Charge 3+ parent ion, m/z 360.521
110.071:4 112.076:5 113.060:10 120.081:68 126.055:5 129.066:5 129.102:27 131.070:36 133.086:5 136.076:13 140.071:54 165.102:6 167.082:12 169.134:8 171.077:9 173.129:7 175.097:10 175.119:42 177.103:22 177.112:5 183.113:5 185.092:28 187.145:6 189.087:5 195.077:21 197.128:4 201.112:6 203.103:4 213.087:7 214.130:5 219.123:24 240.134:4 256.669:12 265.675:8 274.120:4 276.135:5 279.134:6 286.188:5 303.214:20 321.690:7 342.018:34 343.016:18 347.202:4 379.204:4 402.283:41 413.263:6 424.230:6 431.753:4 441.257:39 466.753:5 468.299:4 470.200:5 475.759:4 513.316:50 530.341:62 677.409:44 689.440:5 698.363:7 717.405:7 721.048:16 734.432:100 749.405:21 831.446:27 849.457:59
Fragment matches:
- y(1) +R, 175.119
- y(2) +K, 303.214
- y(3) +V, 402.283
- y(4) +Q, 530.341
- y(4)++, 265.675
- y(5) +F, 677.409
- y(6) +G, 734.432
- y(7) +D, 849.457
- y(8)++ +T, 475.759
- y(2)-NH3, 286.188
- y(4)-NH3, 513.316
- y(6)-NH3, 717.405
- y(7)-H2O, 831.446
- y(8)-H2O++, 466.753
- b(2)-H2O, 213.087
- a(2), 203.103
- internal FQ, 276.135
- imm. F, 120.081
Likeliest peptide: ETDGFQVKR (99%)
PTMs: none | Theoretical neutral mass: 1078.5407 Da | Matched intensity: 50% | Bond coverage: 8 of 8 | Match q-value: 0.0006 | Measured neutral mass: 1078.541 Da | Order not shown by the fragments: none

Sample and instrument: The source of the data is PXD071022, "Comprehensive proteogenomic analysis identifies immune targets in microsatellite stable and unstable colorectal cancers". This sample is of Homo sapiens origin. Sample details: material: primary tumor tissue (colon); clinical group: colorectal adenocarcinoma; extract: HLA class I peptides (W6/32 immunoprecipitation). Which protease was used? None; the peptides were measured undigested. MS/MS acquired on Orbitrap Ascend.